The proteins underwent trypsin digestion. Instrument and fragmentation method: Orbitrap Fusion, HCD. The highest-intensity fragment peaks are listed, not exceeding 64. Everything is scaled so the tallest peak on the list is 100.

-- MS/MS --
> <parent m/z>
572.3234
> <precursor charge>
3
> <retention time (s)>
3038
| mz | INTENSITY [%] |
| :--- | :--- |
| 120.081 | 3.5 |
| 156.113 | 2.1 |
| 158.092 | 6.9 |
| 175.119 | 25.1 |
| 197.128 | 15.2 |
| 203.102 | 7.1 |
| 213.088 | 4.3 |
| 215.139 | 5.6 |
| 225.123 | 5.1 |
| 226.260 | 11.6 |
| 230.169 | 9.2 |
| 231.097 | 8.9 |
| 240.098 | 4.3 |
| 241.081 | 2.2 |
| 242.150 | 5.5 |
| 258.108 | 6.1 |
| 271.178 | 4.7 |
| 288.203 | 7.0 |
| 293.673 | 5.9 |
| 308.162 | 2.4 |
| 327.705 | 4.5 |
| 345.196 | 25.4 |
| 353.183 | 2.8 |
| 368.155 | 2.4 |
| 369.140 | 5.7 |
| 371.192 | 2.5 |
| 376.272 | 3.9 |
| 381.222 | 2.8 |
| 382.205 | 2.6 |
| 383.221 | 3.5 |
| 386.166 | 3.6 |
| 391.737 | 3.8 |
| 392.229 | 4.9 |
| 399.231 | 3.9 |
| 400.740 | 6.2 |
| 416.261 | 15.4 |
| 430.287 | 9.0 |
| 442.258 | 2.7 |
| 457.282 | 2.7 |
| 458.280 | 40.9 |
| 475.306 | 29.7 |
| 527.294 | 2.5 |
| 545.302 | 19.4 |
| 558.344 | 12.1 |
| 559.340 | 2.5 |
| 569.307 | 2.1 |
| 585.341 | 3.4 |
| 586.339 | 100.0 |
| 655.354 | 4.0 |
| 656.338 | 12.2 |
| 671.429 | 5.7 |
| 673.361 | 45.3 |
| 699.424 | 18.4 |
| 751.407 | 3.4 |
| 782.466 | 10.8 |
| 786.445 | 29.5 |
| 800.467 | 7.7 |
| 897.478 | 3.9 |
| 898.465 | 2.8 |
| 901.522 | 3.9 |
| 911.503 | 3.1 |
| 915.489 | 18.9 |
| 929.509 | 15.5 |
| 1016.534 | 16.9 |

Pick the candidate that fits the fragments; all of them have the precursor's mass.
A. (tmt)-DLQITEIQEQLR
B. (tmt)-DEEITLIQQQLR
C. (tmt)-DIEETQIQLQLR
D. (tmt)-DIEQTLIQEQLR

Selected: A, (tmt)-DLQITEIQEQLR.

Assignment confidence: high
Fragment ions: 586.339 -> b3, 673.361 -> y5, 458.280 -> b2, 786.445 -> y6, 345.196 -> b1, 175.119 -> y1, 545.302 -> y4, 915.489 -> y7, 699.424 -> b4, 1016.534 -> y8, 929.509 -> b6, 416.261 -> y3, 197.128 -> internal IT-H2O, 656.338 -> y5-NH3, 558.344 -> a3, 782.466 -> b5-H2O, 230.169 -> intact tag, 430.287 -> a2, 231.097 -> internal TE, 800.467 -> b5, 203.102 -> internal TE-CO, 288.203 -> y2, 158.092 -> y1-NH3, 258.108 -> internal QE, 671.429 -> a4, 215.139 -> internal IT, 242.150 -> internal LQ, 271.178 -> y2-NH3, 240.098 -> internal QE-H2O, 213.088 -> internal TE-H2O, 655.354 -> y5-H2O, 399.231 -> y3-NH3, 897.478 -> y7-H2O, 901.522 -> a6, 386.166 -> internal QEQ, 911.503 -> b6-H2O, 898.465 -> y7-NH3, 353.183 -> internal EIQ-H2O, 371.192 -> internal EIQ, 527.294 -> y4-H2O, 368.155 -> internal QEQ-H2O, 569.307 -> b3-NH3